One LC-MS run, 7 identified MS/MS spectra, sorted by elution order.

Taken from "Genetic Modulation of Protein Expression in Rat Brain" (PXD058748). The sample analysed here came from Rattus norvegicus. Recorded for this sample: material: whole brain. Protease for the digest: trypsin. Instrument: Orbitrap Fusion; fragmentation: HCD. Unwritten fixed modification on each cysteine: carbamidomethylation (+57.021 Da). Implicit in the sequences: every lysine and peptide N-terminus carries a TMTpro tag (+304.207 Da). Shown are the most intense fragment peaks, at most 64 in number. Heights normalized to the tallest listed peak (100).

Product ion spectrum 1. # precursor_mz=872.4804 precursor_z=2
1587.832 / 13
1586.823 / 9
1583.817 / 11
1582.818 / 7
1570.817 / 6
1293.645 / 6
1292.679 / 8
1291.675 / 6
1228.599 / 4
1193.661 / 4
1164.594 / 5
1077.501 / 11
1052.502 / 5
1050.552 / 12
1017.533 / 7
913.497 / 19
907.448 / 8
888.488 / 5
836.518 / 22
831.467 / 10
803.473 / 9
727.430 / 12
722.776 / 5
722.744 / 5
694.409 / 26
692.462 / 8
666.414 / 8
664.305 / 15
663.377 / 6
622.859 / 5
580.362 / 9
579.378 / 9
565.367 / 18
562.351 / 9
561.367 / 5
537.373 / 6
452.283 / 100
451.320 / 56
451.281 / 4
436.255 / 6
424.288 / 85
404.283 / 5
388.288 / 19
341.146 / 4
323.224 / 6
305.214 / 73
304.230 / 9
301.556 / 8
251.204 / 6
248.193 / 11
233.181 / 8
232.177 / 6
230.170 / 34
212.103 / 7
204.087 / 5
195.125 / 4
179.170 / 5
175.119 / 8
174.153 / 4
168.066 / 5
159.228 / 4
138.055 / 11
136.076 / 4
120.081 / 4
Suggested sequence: FIEHGEFEK, probability 0.99
Calculated monoisotopic mass: 1742.9489 Da; Share of listed intensity explained: 58%; Source protein: Protein PALS1 (Pals1, B4F7E7)
Peak annotations:
1587.832 / 13 none
1586.823 / 9 none
1583.817 / 11 none
1582.818 / 7 none
1570.817 / 6 none
1293.645 / 6 b8
1292.679 / 8 y8
1291.675 / 6 none
1228.599 / 4 none
1193.661 / 4 none
1164.594 / 5 b7
1077.501 / 11 none
1052.502 / 5 none
1050.552 / 12 y6
1017.533 / 7 b6
913.497 / 19 y5
907.448 / 8 none
888.488 / 5 b5
836.518 / 22 none
831.467 / 10 b4
803.473 / 9 a4
727.430 / 12 y3
722.776 / 5 none
722.744 / 5 none
694.409 / 26 b3
692.462 / 8 none
666.414 / 8 a3
664.305 / 15 none
663.377 / 6 none
622.859 / 5 none
580.362 / 9 y2
579.378 / 9 none
565.367 / 18 b2
562.351 / 9 y2-H2O
561.367 / 5 none
537.373 / 6 a2
452.283 / 100 b1
451.320 / 56 y1
451.281 / 4 none
436.255 / 6 none
424.288 / 85 a1
404.283 / 5 none
388.288 / 19 none
341.146 / 4 none
323.224 / 6 none
305.214 / 73 intact tag
304.230 / 9 none
301.556 / 8 none
251.204 / 6 none
248.193 / 11 none
233.181 / 8 none
232.177 / 6 none
230.170 / 34 none
212.103 / 7 none
204.087 / 5 none
195.125 / 4 none
179.170 / 5 none
175.119 / 8 none
174.153 / 4 none
168.066 / 5 none
159.228 / 4 none
138.055 / 11 none
136.076 / 4 none
120.081 / 4 Imm-F

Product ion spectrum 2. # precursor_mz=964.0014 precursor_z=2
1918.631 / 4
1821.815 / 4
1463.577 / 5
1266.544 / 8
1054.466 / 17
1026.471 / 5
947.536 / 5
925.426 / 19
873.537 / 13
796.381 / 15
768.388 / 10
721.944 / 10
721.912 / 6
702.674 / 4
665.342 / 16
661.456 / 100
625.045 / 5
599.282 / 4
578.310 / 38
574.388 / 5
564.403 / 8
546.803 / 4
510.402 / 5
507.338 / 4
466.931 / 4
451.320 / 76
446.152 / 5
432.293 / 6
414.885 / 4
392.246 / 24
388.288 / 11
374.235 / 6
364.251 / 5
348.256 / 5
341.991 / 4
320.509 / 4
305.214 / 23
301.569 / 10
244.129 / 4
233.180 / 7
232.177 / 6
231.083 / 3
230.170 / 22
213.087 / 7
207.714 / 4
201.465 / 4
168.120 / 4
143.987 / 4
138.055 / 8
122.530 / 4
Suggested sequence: SADSMEEPDPLK, probability 0.99
Calculated monoisotopic mass: 1925.9901 Da; Share of listed intensity explained: 67%; Source protein: RCG45278, isoform CRA_a (Jcad, A6K9F8)
Peak annotations:
1918.631 / 4 none
1821.815 / 4 none
1463.577 / 5 none
1266.544 / 8 b9
1054.466 / 17 b7
1026.471 / 5 a7
947.536 / 5 none
925.426 / 19 b6
873.537 / 13 y5
796.381 / 15 b5
768.388 / 10 y11++
721.944 / 10 none
721.912 / 6 none
702.674 / 4 none
665.342 / 16 b4
661.456 / 100 y3
625.045 / 5 none
599.282 / 4 none
578.310 / 38 b3
574.388 / 5 none
564.403 / 8 y2
546.803 / 4 none
510.402 / 5 none
507.338 / 4 none
466.931 / 4 none
451.320 / 76 y1
446.152 / 5 none
432.293 / 6 none
414.885 / 4 none
392.246 / 24 b1
388.288 / 11 none
374.235 / 6 none
364.251 / 5 a1
348.256 / 5 none
341.991 / 4 none
320.509 / 4 none
305.214 / 23 intact tag
301.569 / 10 none
244.129 / 4 none
233.180 / 7 none
232.177 / 6 none
231.083 / 3 none
230.170 / 22 none
213.087 / 7 PD internal
207.714 / 4 none
201.465 / 4 none
168.120 / 4 none
143.987 / 4 none
138.055 / 8 none
122.530 / 4 none

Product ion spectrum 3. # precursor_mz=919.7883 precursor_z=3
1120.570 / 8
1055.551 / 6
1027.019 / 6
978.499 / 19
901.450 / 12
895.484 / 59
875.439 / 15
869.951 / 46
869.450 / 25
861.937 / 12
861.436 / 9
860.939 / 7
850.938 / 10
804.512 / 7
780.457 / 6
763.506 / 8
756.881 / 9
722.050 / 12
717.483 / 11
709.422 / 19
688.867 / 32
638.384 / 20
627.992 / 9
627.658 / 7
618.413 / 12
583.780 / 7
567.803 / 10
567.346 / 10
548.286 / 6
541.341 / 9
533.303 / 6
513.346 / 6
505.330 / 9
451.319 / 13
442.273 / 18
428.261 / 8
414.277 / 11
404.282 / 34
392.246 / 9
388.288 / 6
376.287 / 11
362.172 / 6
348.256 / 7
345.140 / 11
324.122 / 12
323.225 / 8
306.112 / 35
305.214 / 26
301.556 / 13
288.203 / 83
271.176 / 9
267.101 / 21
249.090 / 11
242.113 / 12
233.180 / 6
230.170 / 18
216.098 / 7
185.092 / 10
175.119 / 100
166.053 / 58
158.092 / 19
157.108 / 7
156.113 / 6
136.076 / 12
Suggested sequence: VYAAADPYHHTIGPTATYSIGTM(ox), probability 0.90
Calculated monoisotopic mass: 2756.3441 Da; Share of listed intensity explained: 34%; Source protein: RNA binding protein fox-1 homolog (Rbfox3, A6HL63)
Peak annotations:
1120.570 / 8 none
1055.551 / 6 none
1027.019 / 6 b17-H2O++
978.499 / 19 none
901.450 / 12 none
895.484 / 59 b6
875.439 / 15 none
869.951 / 46 none
869.450 / 25 none
861.937 / 12 none
861.436 / 9 none
860.939 / 7 none
850.938 / 10 b13++
804.512 / 7 none
780.457 / 6 b5
763.506 / 8 none
756.881 / 9 b11-H2O++
722.050 / 12 none
717.483 / 11 none
709.422 / 19 b4
688.867 / 32 none
638.384 / 20 b3
627.992 / 9 none
627.658 / 7 none
618.413 / 12 none
583.780 / 7 none
567.803 / 10 none
567.346 / 10 b2
548.286 / 6 none
541.341 / 9 none
533.303 / 6 none
513.346 / 6 none
505.330 / 9 none
451.319 / 13 none
442.273 / 18 none
428.261 / 8 none
414.277 / 11 none
404.282 / 34 b1
392.246 / 9 none
388.288 / 6 none
376.287 / 11 a1
362.172 / 6 none
348.256 / 7 none
345.140 / 11 none
324.122 / 12 y3
323.225 / 8 none
306.112 / 35 y3-H2O
305.214 / 26 intact tag
301.556 / 13 none
288.203 / 83 none
271.176 / 9 none
267.101 / 21 y2
249.090 / 11 y2-H2O
242.113 / 12 none
233.180 / 6 none
230.170 / 18 none
216.098 / 7 none
185.092 / 10 none
175.119 / 100 none
166.053 / 58 y1
158.092 / 19 none
157.108 / 7 none
156.113 / 6 none
136.076 / 12 Imm-Y

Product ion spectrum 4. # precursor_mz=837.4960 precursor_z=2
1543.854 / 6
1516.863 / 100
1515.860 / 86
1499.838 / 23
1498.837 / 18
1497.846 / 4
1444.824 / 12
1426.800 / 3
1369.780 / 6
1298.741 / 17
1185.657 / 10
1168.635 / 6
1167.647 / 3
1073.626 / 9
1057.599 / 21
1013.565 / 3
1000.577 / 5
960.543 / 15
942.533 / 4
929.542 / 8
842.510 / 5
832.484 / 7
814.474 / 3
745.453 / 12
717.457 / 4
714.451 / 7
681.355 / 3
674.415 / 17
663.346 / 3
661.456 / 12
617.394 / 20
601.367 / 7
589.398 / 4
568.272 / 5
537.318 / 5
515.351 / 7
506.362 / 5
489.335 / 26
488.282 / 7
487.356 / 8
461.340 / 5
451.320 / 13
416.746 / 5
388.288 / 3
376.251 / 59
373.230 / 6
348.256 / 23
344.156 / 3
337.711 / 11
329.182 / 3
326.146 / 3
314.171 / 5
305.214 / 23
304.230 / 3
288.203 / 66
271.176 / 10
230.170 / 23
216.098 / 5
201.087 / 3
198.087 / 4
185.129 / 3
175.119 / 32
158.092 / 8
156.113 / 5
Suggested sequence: ALQGASQIIAEIR, probability 0.99
Calculated monoisotopic mass: 1672.9797 Da; Share of listed intensity explained: 55%; Source protein: Dynamin-1-like protein (Dnm1l, O35303)
Peak annotations:
1543.854 / 6 none
1516.863 / 100 none
1515.860 / 86 none
1499.838 / 23 none
1498.837 / 18 none
1497.846 / 4 none
1444.824 / 12 none
1426.800 / 3 none
1369.780 / 6 none
1298.741 / 17 y12
1185.657 / 10 y11
1168.635 / 6 y11-NH3
1167.647 / 3 y11-H2O
1073.626 / 9 b8
1057.599 / 21 y10
1013.565 / 3 none
1000.577 / 5 y9
960.543 / 15 b7
942.533 / 4 b7-H2O
929.542 / 8 y8
842.510 / 5 y7
832.484 / 7 b6
814.474 / 3 b6-H2O
745.453 / 12 b5
717.457 / 4 a5
714.451 / 7 y6
681.355 / 3 none
674.415 / 17 b4
663.346 / 3 none
661.456 / 12 none
617.394 / 20 b3
601.367 / 7 y5
589.398 / 4 a3
568.272 / 5 none
537.318 / 5 none
515.351 / 7 none
506.362 / 5 none
489.335 / 26 b2
488.282 / 7 y4
487.356 / 8 none
461.340 / 5 a2
451.320 / 13 none
416.746 / 5 none
388.288 / 3 none
376.251 / 59 b1
373.230 / 6 none
348.256 / 23 a1
344.156 / 3 QGAS internal
337.711 / 11 none
329.182 / 3 SQI internal
326.146 / 3 none
314.171 / 5 IAE internal
305.214 / 23 intact tag
304.230 / 3 none
288.203 / 66 y2
271.176 / 10 y2-NH3
230.170 / 23 none
216.098 / 5 SQ internal
201.087 / 3 AE internal
198.087 / 4 SQ-H2O internal
185.129 / 3 IA internal
175.119 / 32 y1
158.092 / 8 y1-NH3
156.113 / 5 none

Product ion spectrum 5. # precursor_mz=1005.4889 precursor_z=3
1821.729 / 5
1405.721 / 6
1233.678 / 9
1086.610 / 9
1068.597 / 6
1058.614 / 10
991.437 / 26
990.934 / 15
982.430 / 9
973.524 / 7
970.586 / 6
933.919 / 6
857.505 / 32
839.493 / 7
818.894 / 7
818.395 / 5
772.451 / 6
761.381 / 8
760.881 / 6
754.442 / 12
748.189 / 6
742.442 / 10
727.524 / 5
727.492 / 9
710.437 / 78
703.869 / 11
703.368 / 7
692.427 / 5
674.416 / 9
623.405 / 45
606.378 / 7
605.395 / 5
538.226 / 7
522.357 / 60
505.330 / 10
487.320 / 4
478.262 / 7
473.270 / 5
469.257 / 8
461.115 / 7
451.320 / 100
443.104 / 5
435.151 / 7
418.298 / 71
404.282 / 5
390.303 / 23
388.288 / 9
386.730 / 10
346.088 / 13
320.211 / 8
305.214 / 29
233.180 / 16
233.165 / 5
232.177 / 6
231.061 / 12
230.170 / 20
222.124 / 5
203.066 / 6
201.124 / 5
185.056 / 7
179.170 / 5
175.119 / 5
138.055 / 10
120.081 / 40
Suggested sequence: LSM(ox)PSGGSLFGDDDDDDLFSTAK, probability 0.90
Calculated monoisotopic mass: 3013.4360 Da; Share of listed intensity explained: 67%
Peak annotations:
1821.729 / 5 none
1405.721 / 6 b12-CH4SO
1233.678 / 9 b10-CH4SO
1086.610 / 9 b9-CH4SO
1068.597 / 6 y7-NH3
1058.614 / 10 none
991.437 / 26 none
990.934 / 15 none
982.430 / 9 none
973.524 / 7 b8-CH4SO
970.586 / 6 y6
933.919 / 6 none
857.505 / 32 y5
839.493 / 7 y5-H2O
818.894 / 7 none
818.395 / 5 none
772.451 / 6 b5-CH4SO
761.381 / 8 none
760.881 / 6 none
754.442 / 12 none
748.189 / 6 none
742.442 / 10 none
727.524 / 5 none
727.492 / 9 none
710.437 / 78 y4
703.869 / 11 none
703.368 / 7 none
692.427 / 5 y4-H2O
674.416 / 9 none
623.405 / 45 y3
606.378 / 7 y3-NH3
605.395 / 5 y3-H2O
538.226 / 7 none
522.357 / 60 y2
505.330 / 10 b2
487.320 / 4 b2-H2O
478.262 / 7 none
473.270 / 5 none
469.257 / 8 none
461.115 / 7 DDDD internal
451.320 / 100 y1
443.104 / 5 none
435.151 / 7 FGDD internal
418.298 / 71 b1
404.282 / 5 none
390.303 / 23 a1
388.288 / 9 none
386.730 / 10 none
346.088 / 13 DDD internal
320.211 / 8 none
305.214 / 29 intact tag
233.180 / 16 none
233.165 / 5 none
232.177 / 6 none
231.061 / 12 DD internal
230.170 / 20 none
222.124 / 5 none
203.066 / 6 DD-CO internal
201.124 / 5 SL internal
185.056 / 7 none
179.170 / 5 none
175.119 / 5 none
138.055 / 10 none
120.081 / 40 Imm-F

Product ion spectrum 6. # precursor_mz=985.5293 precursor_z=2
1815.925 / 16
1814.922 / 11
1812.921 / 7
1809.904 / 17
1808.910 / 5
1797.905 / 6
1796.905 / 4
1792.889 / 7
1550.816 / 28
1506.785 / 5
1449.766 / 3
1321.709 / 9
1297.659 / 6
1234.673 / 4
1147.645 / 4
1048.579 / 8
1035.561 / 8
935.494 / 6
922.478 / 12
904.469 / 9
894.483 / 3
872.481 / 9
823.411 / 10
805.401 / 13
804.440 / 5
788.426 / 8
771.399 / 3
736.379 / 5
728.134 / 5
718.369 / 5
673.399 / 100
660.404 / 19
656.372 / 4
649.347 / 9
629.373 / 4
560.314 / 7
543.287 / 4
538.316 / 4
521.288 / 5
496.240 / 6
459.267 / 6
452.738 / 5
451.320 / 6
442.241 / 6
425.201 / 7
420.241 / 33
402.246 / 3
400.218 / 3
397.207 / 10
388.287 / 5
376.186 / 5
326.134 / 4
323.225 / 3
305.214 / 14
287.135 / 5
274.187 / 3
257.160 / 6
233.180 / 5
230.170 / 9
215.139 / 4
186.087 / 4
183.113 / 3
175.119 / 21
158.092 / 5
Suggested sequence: DTQSSVLFDITGQVR, probability 0.99
Calculated monoisotopic mass: 1969.0441 Da; Share of listed intensity explained: 68%; Source protein: Major vault protein (Mvp, Q62667)
Peak annotations:
1815.925 / 16 none
1814.922 / 11 none
1812.921 / 7 none
1809.904 / 17 none
1808.910 / 5 none
1797.905 / 6 none
1796.905 / 4 none
1792.889 / 7 none
1550.816 / 28 y14
1506.785 / 5 none
1449.766 / 3 y13
1321.709 / 9 y12
1297.659 / 6 b9
1234.673 / 4 y11
1147.645 / 4 y10
1048.579 / 8 y9
1035.561 / 8 b7
935.494 / 6 y8
922.478 / 12 b6
904.469 / 9 b6-H2O
894.483 / 3 a6
872.481 / 9 none
823.411 / 10 b5
805.401 / 13 b5-H2O
804.440 / 5 none
788.426 / 8 y7
771.399 / 3 y7-NH3
736.379 / 5 b4
728.134 / 5 none
718.369 / 5 b4-H2O
673.399 / 100 y6
660.404 / 19 none
656.372 / 4 y6-NH3
649.347 / 9 b3
629.373 / 4 none
560.314 / 7 y5
543.287 / 4 y5-NH3
538.316 / 4 none
521.288 / 5 b2
496.240 / 6 none
459.267 / 6 y4
452.738 / 5 none
451.320 / 6 none
442.241 / 6 y4-NH3
425.201 / 7 none
420.241 / 33 b1
402.246 / 3 y3
400.218 / 3 ITGQ internal
397.207 / 10 none
388.287 / 5 none
376.186 / 5 LFD internal
326.134 / 4 none
323.225 / 3 none
305.214 / 14 intact tag
287.135 / 5 TGQ internal
274.187 / 3 y2
257.160 / 6 y2-NH3
233.180 / 5 none
230.170 / 9 none
215.139 / 4 IT internal
186.087 / 4 GQ internal
183.113 / 3 none
175.119 / 21 y1
158.092 / 5 y1-NH3

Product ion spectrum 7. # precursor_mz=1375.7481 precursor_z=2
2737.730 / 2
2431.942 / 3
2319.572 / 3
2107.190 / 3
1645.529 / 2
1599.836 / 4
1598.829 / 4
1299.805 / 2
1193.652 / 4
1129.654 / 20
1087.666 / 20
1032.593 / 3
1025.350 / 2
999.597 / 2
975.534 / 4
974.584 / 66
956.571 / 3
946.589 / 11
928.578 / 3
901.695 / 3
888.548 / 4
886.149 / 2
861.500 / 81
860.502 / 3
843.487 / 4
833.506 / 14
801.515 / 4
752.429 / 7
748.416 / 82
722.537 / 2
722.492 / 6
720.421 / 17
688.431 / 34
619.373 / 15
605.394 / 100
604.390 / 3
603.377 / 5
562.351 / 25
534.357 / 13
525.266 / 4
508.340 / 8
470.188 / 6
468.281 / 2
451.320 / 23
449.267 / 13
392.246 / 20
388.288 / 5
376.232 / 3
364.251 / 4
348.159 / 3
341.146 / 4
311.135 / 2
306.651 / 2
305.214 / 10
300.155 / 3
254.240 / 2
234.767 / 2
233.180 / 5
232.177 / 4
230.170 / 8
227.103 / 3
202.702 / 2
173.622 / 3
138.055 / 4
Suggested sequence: ADGTVIILTHGNVNEFCPGK, probability 0.90
Calculated monoisotopic mass: 2749.4718 Da; Share of listed intensity explained: 60%; Source protein: 5-cytosine rRNA methyltransferase NSUN4 (Nsun4, D4A099)
Peak annotations:
2737.730 / 2 none
2431.942 / 3 none
2319.572 / 3 none
2107.190 / 3 none
1645.529 / 2 none
1599.836 / 4 none
1598.829 / 4 none
1299.805 / 2 none
1193.652 / 4 none
1129.654 / 20 none
1087.666 / 20 b8
1032.593 / 3 none
1025.350 / 2 none
999.597 / 2 none
975.534 / 4 none
974.584 / 66 b7
956.571 / 3 b7-H2O
946.589 / 11 a7
928.578 / 3 none
901.695 / 3 none
888.548 / 4 none
886.149 / 2 none
861.500 / 81 b6
860.502 / 3 none
843.487 / 4 b6-H2O
833.506 / 14 a6
801.515 / 4 none
752.429 / 7 none
748.416 / 82 b5
722.537 / 2 none
722.492 / 6 none
720.421 / 17 a5
688.431 / 34 none
619.373 / 15 none
605.394 / 100 y3
604.390 / 3 none
603.377 / 5 none
562.351 / 25 none
534.357 / 13 none
525.266 / 4 none
508.340 / 8 y2
470.188 / 6 none
468.281 / 2 none
451.320 / 23 y1
449.267 / 13 none
392.246 / 20 none
388.288 / 5 none
376.232 / 3 none
364.251 / 4 none
348.159 / 3 none
341.146 / 4 none
311.135 / 2 none
306.651 / 2 none
305.214 / 10 intact tag
300.155 / 3 none
254.240 / 2 none
234.767 / 2 none
233.180 / 5 none
232.177 / 4 none
230.170 / 8 none
227.103 / 3 none
202.702 / 2 none
173.622 / 3 none
138.055 / 4 none
Likely also present: SGLGELILPENEPGSSIM(ox)PGK (2+, m/z 1375.25): b2 (449.267), b3 (562.351), b4 (619.373), y4 (752.429), y9 (1193.652)